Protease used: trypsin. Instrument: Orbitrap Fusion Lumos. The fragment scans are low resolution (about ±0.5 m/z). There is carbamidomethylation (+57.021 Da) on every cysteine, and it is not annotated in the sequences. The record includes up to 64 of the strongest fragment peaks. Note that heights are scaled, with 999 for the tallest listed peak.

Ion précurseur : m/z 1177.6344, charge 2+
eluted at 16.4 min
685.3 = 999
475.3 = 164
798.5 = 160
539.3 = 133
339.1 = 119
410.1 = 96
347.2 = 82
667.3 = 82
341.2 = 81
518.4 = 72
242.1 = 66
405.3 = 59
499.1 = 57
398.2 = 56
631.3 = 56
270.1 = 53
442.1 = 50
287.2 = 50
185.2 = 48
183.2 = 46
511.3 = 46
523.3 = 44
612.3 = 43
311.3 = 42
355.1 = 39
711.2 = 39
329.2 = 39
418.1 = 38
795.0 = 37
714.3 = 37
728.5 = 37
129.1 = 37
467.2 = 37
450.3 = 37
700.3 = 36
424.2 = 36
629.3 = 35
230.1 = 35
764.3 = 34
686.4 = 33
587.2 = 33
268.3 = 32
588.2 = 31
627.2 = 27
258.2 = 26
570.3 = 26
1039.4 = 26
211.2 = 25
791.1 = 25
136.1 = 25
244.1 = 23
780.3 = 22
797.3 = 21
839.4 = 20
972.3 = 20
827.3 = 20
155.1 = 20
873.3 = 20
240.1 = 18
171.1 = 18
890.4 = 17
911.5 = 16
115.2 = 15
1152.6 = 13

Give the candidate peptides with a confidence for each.
VLGGDGPDQSIYIGAIIPLGAAEK
Estimated confidence: 99%

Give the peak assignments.
347.2,y(3) +AEK
418.1,y(4) +A
475.3,y(5) +G
685.3,y(7) +PL
798.5,y(8) +I
911.5,y(9) +I
270.1,b(3) +VLG
442.1,b(5) +GD
499.1,b(6) +G
711.2,b(8) +PD
839.4,b(9) +Q
129.1,y(1)-H2O
258.2,y(2)-H2O
329.2,y(3)-H2O
570.3,y(6)-H2O
667.3,y(7)-H2O
780.3,y(8)-H2O
424.2,b(5)-H2O
185.2,a(2)
242.1,a(3)
136.1,immonium Y
686.4,y(7)+i

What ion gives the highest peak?
The signal at m/z 685.3 corresponds to y(7), namely the last 7 residues (PLGAAEK), charge 1+.

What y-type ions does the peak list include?
y3, y4, y5, y7, y8 and y9.

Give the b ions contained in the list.
b3, b5, b6, b8 and b9.